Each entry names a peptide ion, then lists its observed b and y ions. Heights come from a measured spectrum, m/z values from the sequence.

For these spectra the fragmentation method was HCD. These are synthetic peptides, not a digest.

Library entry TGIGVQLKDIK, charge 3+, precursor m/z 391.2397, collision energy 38
147.113 95 y1
159.076 33 b2
260.197 100 y2
272.160 2 b3
329.182 3 b4
372.734 2 y6^2
375.224 27 y3
399.248 3 b8^2
450.779 4 y8^2
503.319 24 y4
616.403 22 y5
744.461 11 y6
843.530 2 y7
900.551 12 y8

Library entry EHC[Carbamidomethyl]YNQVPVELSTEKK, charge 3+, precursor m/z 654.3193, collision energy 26
147.113 5 y1
267.109 5 b2
275.208 3 y2
352.626 8 b5^2
416.656 27 b6^2
417.732 1 y7^2
427.139 2 b3
466.190 5 b7^2
505.298 1 y4
515.793 53 y9^2
565.327 2 y10^2
590.203 2 b4
592.330 6 y5
704.246 8 b5
705.414 6 y6
767.909 1 y13^2
832.304 41 b6
834.457 13 y7
847.925 5 y14^2
931.373 21 b7
933.525 6 y8
1030.578 100 y9
1129.646 2 y10

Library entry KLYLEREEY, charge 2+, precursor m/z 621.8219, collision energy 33
182.081 4 y1
242.186 7 b2
405.250 3 b3
518.334 2 b4
531.285 5 b8^2
596.267 8 y4
725.310 14 y5
838.394 36 y6
1001.457 100 y7
1114.542 46 y8

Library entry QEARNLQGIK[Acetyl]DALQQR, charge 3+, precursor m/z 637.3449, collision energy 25
175.119 4 y1
258.108 5 b2
303.178 6 y2
356.690 4 b6^2
420.720 13 b7^2
431.236 30 y3
449.230 33 b8^2
450.749 44 y7^2
505.773 13 b9^2
507.291 15 y8^2
535.801 5 y9^2
544.320 23 y4
590.825 23 b10^2
615.357 42 y5
648.339 18 b11^2
683.857 7 b12^2
712.374 16 b6
730.384 94 y6
740.399 5 b13^2
826.963 26 y14^2
840.432 27 b7
891.484 14 y15^2
897.454 22 b8
900.490 100 y7
1010.538 37 b9
1070.595 28 y9

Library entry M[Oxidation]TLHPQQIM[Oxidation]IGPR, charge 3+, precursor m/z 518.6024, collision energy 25
175.119 4 y1
221.642 4 y4^2
249.090 13 b2
272.172 9 y2
295.160 19 y5^2
329.193 56 y3
351.702 23 y6^2
362.174 5 b3
362.676 9 b6^2
415.731 3 y7^2
426.705 37 b7^2
442.277 86 y4
483.247 18 b8^2
499.233 24 b4
528.287 94 y9^2
556.765 28 b9^2
589.313 100 y5
596.816 15 y10^2
613.307 4 b10^2
653.358 42 y11^2
702.397 28 y6
703.882 36 y12^2
724.345 9 b6
830.455 17 y7
852.403 42 b7
958.514 3 y8
965.487 12 b8
1055.567 15 y9
1112.523 5 b9

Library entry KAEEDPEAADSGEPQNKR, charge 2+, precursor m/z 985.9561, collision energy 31
175.119 12 y1
329.182 8 b3
458.225 11 b4
573.251 76 b5
642.368 44 y5
699.834 18 y13^2
828.432 6 y7
870.384 8 b8
886.390 6 y16^2
915.464 35 y8
1030.491 15 y9
1056.448 15 b10
1101.528 11 y10
1172.565 14 y11
1329.544 11 b13
1398.661 100 y13
1513.688 14 y14

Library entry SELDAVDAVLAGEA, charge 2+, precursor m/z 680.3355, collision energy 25
217.082 67 b2
219.098 29 y2
276.119 65 y3
330.166 27 b3
347.156 67 y4
445.193 24 b4
460.240 100 y5
516.230 50 b5
559.309 21 y6
730.325 21 b7
745.373 22 y8
900.431 97 b9
1013.515 40 b10
1084.552 26 b11
1141.573 19 b12

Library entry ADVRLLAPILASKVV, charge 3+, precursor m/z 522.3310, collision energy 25
118.086 8 y1
187.071 1 b2
217.155 3 y2
252.163 1 y5^2
308.705 18 y6^2
334.708 5 b6^2
345.250 5 y3
370.227 16 b7^2
413.773 82 y8^2
418.753 100 b8^2
432.282 21 y4
449.292 5 y9^2
475.295 16 b9^2
503.319 56 y5
531.837 14 b10^2
555.325 2 b5
567.356 5 b11^2
616.403 63 y6
668.409 15 b6
674.919 2 b13^2
689.961 1 y13^2
724.453 13 b14^2
729.487 10 y7
739.446 86 b7
826.540 9 y8
897.577 2 y9
949.583 34 b9
1062.667 2 b10
1133.704 1 b11
1220.736 1 b12